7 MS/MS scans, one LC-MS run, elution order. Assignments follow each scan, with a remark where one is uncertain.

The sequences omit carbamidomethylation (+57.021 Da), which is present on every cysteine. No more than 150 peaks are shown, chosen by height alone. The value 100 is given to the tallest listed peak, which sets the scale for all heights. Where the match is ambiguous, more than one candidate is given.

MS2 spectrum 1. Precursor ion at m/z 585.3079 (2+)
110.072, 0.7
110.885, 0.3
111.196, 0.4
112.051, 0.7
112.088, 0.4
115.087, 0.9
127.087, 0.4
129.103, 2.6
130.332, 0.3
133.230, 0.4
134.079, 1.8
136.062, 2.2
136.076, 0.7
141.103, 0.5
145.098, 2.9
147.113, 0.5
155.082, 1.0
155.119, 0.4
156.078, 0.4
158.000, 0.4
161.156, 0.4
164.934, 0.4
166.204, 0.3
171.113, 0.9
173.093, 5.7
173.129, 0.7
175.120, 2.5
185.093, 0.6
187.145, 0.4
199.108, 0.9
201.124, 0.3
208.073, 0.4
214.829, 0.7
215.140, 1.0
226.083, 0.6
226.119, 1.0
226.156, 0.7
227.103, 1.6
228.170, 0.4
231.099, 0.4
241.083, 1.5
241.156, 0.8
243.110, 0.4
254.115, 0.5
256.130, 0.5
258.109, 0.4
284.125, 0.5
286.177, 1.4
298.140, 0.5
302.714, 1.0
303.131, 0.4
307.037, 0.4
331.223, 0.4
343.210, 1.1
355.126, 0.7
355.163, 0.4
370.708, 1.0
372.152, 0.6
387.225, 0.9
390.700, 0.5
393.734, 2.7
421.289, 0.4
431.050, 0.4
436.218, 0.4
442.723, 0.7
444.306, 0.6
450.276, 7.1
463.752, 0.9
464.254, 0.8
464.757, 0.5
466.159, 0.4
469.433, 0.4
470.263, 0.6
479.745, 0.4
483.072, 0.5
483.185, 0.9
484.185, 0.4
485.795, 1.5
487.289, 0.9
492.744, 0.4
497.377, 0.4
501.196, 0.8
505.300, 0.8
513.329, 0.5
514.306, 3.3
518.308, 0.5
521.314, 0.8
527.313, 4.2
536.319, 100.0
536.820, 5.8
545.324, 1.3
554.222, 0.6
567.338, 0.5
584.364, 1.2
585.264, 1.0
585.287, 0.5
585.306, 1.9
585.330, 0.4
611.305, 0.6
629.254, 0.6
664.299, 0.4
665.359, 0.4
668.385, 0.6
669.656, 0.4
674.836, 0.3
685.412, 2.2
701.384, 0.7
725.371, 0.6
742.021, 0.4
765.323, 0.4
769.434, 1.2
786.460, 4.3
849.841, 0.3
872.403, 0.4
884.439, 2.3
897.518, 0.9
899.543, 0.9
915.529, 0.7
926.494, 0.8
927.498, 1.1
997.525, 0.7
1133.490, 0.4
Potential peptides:
- TAITT[Phospho]ASIRR: moderate, 75%
- TAITTAS[Phospho]IRR: very low, 20%
Precursor neutral mass: 1168.601 Da
Identified fragments for the leading candidate:
m/z 112.088: Imm-R-NH3
m/z 145.098: a2
m/z 155.082: b2-H2O
m/z 173.093: b2
m/z 173.129: internal SI-CO
m/z 175.120: y1
m/z 187.145: internal IT-CO
m/z 201.124: internal SI
m/z 215.140: internal IT
m/z 286.177: b3
m/z 331.223: y2
m/z 343.210: y6-H3PO4++
m/z 387.225: b4
m/z 393.734: y7-H3PO4++
m/z 442.723: y7++
m/z 444.306: y3
m/z 450.276: y8-H3PO4++
m/z 470.263: b5-H3PO4
m/z 485.795: y9-H3PO4++
m/z 513.329: y4-H2O
m/z 514.306: y4-NH3
m/z 536.319: parent-H3PO4++
m/z 536.820: parent-H3PO4++ 13C
m/z 585.306: parent++
m/z 685.412: y6-H3PO4
m/z 786.460: y7-H3PO4
m/z 884.439: y7
m/z 897.518: b9-H3PO4
m/z 899.543: y8-H3PO4
m/z 997.525: y8

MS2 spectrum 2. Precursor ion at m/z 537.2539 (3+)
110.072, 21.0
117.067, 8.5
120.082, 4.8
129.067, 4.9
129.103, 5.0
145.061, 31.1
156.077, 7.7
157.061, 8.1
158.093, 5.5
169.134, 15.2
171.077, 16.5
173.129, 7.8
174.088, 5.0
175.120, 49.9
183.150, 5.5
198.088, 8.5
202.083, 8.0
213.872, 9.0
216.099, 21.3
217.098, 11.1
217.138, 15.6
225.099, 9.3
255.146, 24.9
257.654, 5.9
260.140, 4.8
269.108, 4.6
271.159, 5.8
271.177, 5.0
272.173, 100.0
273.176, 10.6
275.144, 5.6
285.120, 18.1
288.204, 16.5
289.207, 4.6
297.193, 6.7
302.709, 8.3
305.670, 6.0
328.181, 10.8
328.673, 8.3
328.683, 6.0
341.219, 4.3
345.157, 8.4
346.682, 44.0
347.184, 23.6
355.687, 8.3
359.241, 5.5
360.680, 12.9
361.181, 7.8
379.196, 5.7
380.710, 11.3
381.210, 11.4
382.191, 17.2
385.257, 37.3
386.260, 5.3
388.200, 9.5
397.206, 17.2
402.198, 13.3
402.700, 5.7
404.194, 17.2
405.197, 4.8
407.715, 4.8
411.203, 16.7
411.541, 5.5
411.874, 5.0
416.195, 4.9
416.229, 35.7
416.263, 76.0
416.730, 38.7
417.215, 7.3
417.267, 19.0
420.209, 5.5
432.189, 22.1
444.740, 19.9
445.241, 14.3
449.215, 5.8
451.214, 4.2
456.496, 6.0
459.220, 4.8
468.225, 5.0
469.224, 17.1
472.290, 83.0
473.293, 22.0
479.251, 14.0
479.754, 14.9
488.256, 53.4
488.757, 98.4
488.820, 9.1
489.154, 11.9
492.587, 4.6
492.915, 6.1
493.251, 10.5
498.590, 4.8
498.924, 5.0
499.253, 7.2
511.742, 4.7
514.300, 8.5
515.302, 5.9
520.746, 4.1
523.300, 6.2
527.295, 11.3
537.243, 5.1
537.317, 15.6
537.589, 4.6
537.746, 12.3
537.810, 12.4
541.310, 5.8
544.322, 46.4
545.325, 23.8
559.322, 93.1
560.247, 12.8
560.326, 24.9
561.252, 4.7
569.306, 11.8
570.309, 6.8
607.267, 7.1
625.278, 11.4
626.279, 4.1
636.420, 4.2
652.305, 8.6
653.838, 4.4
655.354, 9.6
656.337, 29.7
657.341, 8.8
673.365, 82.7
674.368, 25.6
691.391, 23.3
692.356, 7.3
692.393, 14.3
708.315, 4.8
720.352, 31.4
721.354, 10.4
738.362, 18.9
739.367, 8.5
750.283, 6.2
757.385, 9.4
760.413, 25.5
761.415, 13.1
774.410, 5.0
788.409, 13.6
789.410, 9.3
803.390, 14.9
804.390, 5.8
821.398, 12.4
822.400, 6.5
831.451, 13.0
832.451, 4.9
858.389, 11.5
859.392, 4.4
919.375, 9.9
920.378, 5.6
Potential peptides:
- LMHSSS[Phospho]LTNSSIPR: low, 50%
- LMHSS[Phospho]SLTNSSIPR: low, 45%
Precursor neutral mass: 1608.740 Da
Identified fragments for the leading candidate:
m/z 110.072: Imm-H
m/z 158.093: y1-NH3
m/z 175.120: y1
m/z 217.138: a2
m/z 255.146: y2-NH3
m/z 271.159: y5-H2O++
m/z 272.173: y2
m/z 273.176: y2 13C
m/z 328.181: y6-H2O++
m/z 328.673: y6-NH3++
m/z 328.683: y6-H2O++ 13C
m/z 379.196: y7-NH3++
m/z 382.191: b3
m/z 385.257: y3
m/z 386.260: y3 13C
m/z 402.198: internal NSSI
m/z 420.209: b8-H3PO4++
m/z 451.214: b4-H2O
m/z 469.224: b4
m/z 472.290: y4
m/z 473.293: y4 13C
m/z 520.746: b10-H3PO4++
m/z 541.310: y5-H2O
m/z 559.322: y5
m/z 560.326: y5 13C
m/z 625.278: b6-H3PO4
m/z 626.279: b6-H3PO4 13C
m/z 655.354: y6-H2O
m/z 656.337: y6-NH3
m/z 657.341: y6-NH3 13C
m/z 673.365: y6
m/z 674.368: y6 13C
m/z 738.362: b7-H3PO4
m/z 739.367: b7-H3PO4 13C
m/z 757.385: y7-NH3
m/z 774.410: y7
m/z 919.375: b8-H2O
m/z 920.378: b8-H2O 13C

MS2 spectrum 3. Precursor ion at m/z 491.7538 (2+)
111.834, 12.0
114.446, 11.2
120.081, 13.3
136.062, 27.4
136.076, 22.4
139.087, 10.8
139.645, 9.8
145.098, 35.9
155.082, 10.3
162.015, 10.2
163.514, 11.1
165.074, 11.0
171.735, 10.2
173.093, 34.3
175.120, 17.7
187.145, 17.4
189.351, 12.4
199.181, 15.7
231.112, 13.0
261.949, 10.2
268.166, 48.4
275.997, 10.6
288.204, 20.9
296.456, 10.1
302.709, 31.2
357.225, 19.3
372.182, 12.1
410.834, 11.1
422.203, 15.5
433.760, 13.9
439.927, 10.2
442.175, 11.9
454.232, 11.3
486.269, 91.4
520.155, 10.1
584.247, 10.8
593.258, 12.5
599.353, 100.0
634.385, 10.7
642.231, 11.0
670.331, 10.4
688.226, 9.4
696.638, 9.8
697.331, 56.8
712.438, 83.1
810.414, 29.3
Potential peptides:
- ATLLES[Phospho]IR: very high, 99%
Theoretical neutral mass: 981.4896 Da | Backbone bonds with an ion: 5 of 7 | Precursor neutral mass: 981.493 Da | Stretches of unproven order: A1-T2, E5-S6
Identified fragments:
m/z 145.098: a2
m/z 155.082: b2-H2O
m/z 173.093: b2
m/z 175.120: y1
m/z 268.166: b3-H2O
m/z 288.204: y2
m/z 357.225: y3-H3PO4
m/z 486.269: y4-H3PO4
m/z 584.247: y4
m/z 599.353: y5-H3PO4
m/z 697.331: y5
m/z 712.438: y6-H3PO4
m/z 810.414: y6

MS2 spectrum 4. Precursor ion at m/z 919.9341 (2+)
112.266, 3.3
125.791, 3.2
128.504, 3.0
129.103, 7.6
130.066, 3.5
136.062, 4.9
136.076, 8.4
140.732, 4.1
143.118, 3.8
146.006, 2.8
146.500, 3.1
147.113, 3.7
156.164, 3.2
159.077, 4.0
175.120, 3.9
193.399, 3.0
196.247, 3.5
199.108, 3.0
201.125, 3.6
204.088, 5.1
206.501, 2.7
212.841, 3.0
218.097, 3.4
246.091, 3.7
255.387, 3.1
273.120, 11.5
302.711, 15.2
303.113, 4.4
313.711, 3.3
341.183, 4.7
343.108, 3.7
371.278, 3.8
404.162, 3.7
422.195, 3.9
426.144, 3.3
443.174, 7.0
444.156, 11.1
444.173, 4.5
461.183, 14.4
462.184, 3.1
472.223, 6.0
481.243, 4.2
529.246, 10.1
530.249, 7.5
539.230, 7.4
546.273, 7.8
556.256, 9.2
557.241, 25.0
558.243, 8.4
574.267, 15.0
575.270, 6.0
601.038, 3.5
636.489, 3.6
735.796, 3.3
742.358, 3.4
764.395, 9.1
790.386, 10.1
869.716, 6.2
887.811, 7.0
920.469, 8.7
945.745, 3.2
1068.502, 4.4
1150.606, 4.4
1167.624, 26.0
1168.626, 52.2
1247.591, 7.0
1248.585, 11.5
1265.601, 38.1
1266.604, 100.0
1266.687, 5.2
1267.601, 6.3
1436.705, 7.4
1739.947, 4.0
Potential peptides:
- TGNMGIPGTMNQIS[Phospho]PLK: high, 90%
Theoretical neutral mass: 1837.8468 Da | Backbone bonds with an ion: 6 of 16 | Precursor neutral mass: 1837.854 Da | Stretches of unproven order: T1-G2, P7-L16
Identified fragments:
m/z 129.103: y1-H2O
m/z 147.113: y1
m/z 159.077: b2
m/z 273.120: b3
m/z 303.113: internal GNM
m/z 404.162: b4
m/z 443.174: b5-H2O
m/z 444.156: b5-NH3
m/z 461.183: b5
m/z 462.184: b5 13C
m/z 546.273: a6
m/z 557.241: b6-NH3
m/z 558.243: b6-NH3 13C
m/z 574.267: b6
m/z 575.270: b6 13C
m/z 1167.624: y11-H3PO4
m/z 1247.591: y11-H2O
m/z 1248.585: y11-NH3
m/z 1265.601: y11

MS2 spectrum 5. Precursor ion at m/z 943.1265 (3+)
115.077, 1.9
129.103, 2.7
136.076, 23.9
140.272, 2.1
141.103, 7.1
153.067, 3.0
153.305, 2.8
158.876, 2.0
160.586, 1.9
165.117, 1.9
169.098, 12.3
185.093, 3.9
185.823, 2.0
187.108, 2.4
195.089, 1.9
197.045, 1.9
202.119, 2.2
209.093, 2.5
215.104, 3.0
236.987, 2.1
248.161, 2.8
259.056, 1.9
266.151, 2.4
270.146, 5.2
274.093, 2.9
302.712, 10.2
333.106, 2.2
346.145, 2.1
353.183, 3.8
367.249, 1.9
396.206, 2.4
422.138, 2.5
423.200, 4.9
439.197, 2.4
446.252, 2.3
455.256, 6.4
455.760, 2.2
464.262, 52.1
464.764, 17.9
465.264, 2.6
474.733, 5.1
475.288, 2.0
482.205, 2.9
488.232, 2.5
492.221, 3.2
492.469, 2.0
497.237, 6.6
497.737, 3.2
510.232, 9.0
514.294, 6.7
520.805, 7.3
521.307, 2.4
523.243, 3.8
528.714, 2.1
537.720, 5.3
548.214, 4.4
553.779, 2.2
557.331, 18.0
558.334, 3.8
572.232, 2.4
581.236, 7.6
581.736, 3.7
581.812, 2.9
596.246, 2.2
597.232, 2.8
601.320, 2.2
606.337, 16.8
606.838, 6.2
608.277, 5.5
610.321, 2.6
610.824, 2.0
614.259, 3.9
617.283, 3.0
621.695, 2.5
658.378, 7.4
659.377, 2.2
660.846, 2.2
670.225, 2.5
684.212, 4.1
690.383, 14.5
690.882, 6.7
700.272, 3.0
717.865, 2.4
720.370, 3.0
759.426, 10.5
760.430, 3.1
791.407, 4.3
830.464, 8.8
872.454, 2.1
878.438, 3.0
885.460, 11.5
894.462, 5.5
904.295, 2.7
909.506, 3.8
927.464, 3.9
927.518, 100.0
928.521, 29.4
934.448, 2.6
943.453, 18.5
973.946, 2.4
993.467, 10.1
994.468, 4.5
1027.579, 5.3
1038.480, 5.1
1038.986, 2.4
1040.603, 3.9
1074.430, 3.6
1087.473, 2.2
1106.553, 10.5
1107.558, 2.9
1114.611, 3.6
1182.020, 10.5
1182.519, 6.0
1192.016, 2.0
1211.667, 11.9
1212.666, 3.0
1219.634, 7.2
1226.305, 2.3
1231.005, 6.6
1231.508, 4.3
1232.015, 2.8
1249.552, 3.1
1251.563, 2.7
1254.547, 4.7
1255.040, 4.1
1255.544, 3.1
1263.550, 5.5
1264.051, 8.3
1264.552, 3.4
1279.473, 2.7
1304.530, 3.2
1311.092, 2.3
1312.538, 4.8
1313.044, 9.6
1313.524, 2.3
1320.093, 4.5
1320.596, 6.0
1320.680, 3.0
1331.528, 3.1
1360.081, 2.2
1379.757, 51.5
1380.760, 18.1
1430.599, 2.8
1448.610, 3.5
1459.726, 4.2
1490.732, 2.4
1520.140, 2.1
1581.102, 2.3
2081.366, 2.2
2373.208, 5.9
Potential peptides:
- QPSWDPS[Phospho]PVSSTVPAPSPLSAAAVSPSK: high, 90%
Theoretical neutral mass: 2826.3477 Da | Backbone bonds with an ion: 6 of 27 | Precursor neutral mass: 2826.358 Da | Stretches of unproven order: Q1-D5, P6-V9, S10-V13, P14-A15, P18-K28
Identified fragments:
m/z 129.103: y1-H2O
m/z 209.093: b2-NH3
m/z 266.151: internal PAP
m/z 353.183: internal PAPS
m/z 482.205: b4-NH3
m/z 514.294: y11++
m/z 548.214: internal PS[Phospho]PVS
m/z 596.246: b5-H2O
m/z 597.232: b5-NH3
m/z 606.337: y13++
m/z 606.838: y13++ 13C
m/z 614.259: b5
m/z 690.383: y15++
m/z 690.882: y15++ 13C
m/z 1027.579: y11
m/z 1074.430: b9
m/z 1114.611: y12
m/z 1211.667: y13
m/z 1212.666: y13 13C
m/z 1251.563: b12-H3PO4
m/z 1331.528: b12-H2O
m/z 1379.757: y15
m/z 1380.760: y15 13C
m/z 1430.599: b13-H2O
m/z 1448.610: b13

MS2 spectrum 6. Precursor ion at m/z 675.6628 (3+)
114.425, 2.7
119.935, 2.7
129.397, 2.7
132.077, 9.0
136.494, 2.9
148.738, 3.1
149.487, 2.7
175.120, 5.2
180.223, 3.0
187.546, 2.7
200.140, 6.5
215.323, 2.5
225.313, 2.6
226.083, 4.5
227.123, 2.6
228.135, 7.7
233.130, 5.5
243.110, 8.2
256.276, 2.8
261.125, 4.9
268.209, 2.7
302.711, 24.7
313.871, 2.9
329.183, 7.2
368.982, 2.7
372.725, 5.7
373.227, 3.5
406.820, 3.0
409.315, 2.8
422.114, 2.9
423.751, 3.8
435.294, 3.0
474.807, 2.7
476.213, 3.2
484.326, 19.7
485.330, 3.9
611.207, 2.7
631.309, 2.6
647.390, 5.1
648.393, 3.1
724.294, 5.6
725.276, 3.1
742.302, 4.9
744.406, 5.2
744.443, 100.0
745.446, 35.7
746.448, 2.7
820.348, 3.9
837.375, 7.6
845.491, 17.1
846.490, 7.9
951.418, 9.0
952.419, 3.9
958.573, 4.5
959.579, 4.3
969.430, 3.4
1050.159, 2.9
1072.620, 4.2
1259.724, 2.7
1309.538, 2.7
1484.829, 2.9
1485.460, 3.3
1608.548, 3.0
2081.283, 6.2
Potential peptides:
- NQDDSS[Phospho]LLNLTPYPLVR: low, 60%
- NQDDS[Phospho]SLLNLTPYPLVR: very low, 35%
Precursor neutral mass: 2023.967 Da
Identified fragments for the leading candidate:
m/z 175.120: y1
m/z 200.140: internal LN-CO
m/z 226.083: b2-NH3
m/z 228.135: internal LN
m/z 233.130: internal PY-CO
m/z 243.110: b2
m/z 261.125: internal PY
m/z 329.183: internal NLT
m/z 372.725: y6++
m/z 373.227: y6++ 13C
m/z 484.326: y4
m/z 485.330: y4 13C
m/z 647.390: y5
m/z 648.393: y5 13C
m/z 742.302: b7-H3PO4
m/z 744.443: y6
m/z 745.446: y6 13C
m/z 746.448: y6 13C2
m/z 845.491: y7
m/z 846.490: y7 13C
m/z 958.573: y8
m/z 959.579: y8 13C
m/z 969.430: b9-H3PO4
m/z 1072.620: y9

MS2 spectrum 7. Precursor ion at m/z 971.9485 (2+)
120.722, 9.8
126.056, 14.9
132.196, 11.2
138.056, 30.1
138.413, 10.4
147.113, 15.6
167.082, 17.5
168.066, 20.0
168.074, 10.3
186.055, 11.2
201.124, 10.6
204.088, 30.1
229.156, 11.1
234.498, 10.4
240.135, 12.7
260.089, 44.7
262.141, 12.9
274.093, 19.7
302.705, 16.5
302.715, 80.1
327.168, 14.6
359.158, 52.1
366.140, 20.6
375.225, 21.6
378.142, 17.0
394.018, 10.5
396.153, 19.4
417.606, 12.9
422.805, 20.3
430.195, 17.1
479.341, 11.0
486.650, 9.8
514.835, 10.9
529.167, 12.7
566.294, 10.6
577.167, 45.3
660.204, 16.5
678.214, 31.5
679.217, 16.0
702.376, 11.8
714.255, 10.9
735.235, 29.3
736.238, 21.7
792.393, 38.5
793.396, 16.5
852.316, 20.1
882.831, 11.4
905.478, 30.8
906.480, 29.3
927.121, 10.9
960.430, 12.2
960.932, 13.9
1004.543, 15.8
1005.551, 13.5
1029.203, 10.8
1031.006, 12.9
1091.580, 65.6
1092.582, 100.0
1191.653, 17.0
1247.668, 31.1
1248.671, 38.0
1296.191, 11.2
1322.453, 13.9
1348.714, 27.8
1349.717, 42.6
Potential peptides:
- [Gln->pyro-Glu]-QNS[Phospho]TTTGVSVIMNTALDK: low, 60%
- [Gln->pyro-Glu]-QNST[Phospho]TTGVSVIMNTALDK: very low, 35%
Precursor neutral mass: 1941.882 Da
Identified fragments for the leading candidate:
m/z 147.113: y1
m/z 262.141: y2
m/z 375.225: y3
m/z 396.153: b4-H3PO4
m/z 577.167: b5-H2O
m/z 678.214: b6-H2O
m/z 679.217: b6-H2O 13C
m/z 735.235: b7-H2O
m/z 736.238: b7-H2O 13C
m/z 792.393: y7
m/z 793.396: y7 13C
m/z 852.316: b8
m/z 905.478: y8
m/z 906.480: y8 13C
m/z 1004.543: y9
m/z 1005.551: y9 13C
m/z 1091.580: y10
m/z 1247.668: y12
m/z 1248.671: y12 13C
m/z 1348.714: y13
m/z 1349.717: y13 13C

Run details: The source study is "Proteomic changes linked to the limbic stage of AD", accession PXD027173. Taxon: Homo sapiens. Digestion enzyme: trypsin. The peptide ions were fragmented by HCD; the mass spectrometer was Q Exactive HF.